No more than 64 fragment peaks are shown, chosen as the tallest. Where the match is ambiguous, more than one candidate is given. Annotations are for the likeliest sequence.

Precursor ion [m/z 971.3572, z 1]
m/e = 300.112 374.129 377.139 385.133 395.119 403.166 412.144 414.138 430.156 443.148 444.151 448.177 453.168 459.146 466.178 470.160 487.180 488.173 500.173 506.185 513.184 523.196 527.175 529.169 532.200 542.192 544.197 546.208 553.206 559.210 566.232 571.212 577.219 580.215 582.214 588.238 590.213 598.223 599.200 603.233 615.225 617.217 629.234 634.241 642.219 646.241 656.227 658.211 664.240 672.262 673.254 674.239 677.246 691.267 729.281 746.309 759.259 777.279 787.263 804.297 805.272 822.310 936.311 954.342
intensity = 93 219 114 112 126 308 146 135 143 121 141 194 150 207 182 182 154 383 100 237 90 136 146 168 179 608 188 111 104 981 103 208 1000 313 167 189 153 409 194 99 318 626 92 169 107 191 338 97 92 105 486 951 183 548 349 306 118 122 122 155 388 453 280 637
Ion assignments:
ion	m/z
y5	466.178
y6	580.215
b4	506.185
b5	577.219
b6	634.241
b7	691.267
b8	822.310
y7-H2O	677.246
b4-H2O	488.173
b5-H2O	559.210
b6-NH3	617.217
b7-H2O	673.254
b7-NH3	674.239
b8-H2O	804.297
b8-NH3	805.272
precursor-NH3	954.342
FDN internal	377.139
FDNA internal	448.177
Peptide candidates:
- EFDNAGGMM: secure
Explained intensity: 49% | Bonds covered: 6 of 8 | Protein's organism: Homo sapiens

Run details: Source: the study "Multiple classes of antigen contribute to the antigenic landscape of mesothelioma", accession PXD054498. Organism(s): Homo sapiens. Recorded for this sample: material: pleural effusion cells; clinical group: epithelioid malignant pleural mesothelioma; extract: HLA class I peptides (W6/32 immunoprecipitation). The peptides were not produced by a protease digestion step. Data were collected on Bruker Daltonics timsTOF series.